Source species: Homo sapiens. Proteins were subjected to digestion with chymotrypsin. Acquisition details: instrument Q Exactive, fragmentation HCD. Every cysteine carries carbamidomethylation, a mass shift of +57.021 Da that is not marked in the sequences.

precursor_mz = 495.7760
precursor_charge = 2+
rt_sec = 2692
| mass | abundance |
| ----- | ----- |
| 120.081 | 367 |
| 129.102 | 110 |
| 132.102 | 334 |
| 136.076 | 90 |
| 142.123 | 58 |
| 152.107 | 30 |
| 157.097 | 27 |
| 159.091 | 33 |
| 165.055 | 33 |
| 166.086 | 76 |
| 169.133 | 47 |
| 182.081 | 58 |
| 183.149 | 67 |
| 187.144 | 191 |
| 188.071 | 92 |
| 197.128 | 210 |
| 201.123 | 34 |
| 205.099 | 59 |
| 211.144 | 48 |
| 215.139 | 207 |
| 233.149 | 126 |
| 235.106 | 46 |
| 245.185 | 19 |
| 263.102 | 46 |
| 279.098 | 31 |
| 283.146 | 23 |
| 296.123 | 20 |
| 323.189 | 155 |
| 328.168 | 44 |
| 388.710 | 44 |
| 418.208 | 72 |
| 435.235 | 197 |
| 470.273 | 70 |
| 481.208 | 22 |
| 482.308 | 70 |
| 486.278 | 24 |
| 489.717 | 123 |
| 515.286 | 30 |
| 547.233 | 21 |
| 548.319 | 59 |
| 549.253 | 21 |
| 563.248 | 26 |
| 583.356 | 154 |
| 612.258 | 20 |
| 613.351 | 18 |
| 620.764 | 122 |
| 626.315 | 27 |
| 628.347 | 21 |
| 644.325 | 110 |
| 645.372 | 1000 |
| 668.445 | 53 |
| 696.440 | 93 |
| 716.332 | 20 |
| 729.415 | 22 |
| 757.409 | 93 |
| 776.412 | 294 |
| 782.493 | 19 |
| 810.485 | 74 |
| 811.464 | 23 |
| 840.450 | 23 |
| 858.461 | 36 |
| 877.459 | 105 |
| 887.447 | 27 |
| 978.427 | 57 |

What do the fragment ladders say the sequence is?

With a charge of 2+, the precursor at m/z 495.7760 amounts to 989.537 Da as a neutral molecule.

y ions read from the C-terminal end; the starting point is water plus a proton (19.018):
y1 182.081: +163.063 = Y
y3 435.235: +253.154 = tentatively P + R, order unknown
y4 548.319: +113.084 = L/I
y5 645.372: +97.053 = P
y6 776.412: +131.040 = M
y7 877.459: +101.047 = T
From the last y ion up to MH+: 113.09 = L/I

These steps get as far as LTMPL[gap 253.154]Y, leaving the gaps open. L is written for L/I.

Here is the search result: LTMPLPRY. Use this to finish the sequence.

PR weighs 253.154, for the gap of 253.154.
Its calculated mass is 989.537 Da, and the precursor gives 989.537.

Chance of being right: 99%
Identified fragments:
m/z 136.076: imm(Y)
m/z 182.081: y1+
m/z 183.149: int PL-CO
m/z 187.144: a2+
m/z 197.128: b2-H2O+
m/z 211.144: int PL
m/z 215.139: b2+
m/z 323.189: y5++
m/z 328.168: b3-H2O+
m/z 388.710: y6++
m/z 418.208: y3-NH3+
m/z 435.235: y3+
m/z 548.319: y4+
m/z 628.347: y5-NH3+
m/z 645.372: y5+
m/z 776.412: y6+
m/z 877.459: y7+